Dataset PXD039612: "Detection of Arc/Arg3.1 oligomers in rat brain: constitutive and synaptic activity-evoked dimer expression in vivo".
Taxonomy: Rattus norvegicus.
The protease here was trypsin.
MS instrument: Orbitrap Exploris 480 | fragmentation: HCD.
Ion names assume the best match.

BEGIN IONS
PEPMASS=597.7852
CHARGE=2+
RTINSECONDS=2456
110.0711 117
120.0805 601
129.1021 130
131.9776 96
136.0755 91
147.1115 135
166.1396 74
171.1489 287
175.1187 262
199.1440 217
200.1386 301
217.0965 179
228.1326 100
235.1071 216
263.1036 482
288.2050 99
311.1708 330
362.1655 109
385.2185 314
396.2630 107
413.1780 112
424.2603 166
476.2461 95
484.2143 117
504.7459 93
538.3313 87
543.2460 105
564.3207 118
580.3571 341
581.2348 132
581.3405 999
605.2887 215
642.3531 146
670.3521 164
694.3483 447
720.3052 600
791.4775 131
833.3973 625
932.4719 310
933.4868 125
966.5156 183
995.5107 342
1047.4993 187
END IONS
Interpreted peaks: immonium F 120.0805 | y1-H2O+ 129.1021 | y1+ 147.1115 | a2+ 235.1071 | b2+ 263.1036 | b3+ 362.1655 | y4+ 476.2461 | y5+ 605.2887 | y6+ 720.3052 | y7+ 833.3973 | y8+ 932.4719 | y9+ 1047.4993
Possible identities:
  FDVLDENQSK | confident, 99%
Modified residues: none; Formula: C51H79N13O20; Precursor mass error: -0.5 ppm; Explained intensity: 37%; Bond coverage: 7 of 9; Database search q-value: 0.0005; Precursor neutral mass: 1193.556 Da; Residues the ladder does not order: N7-S9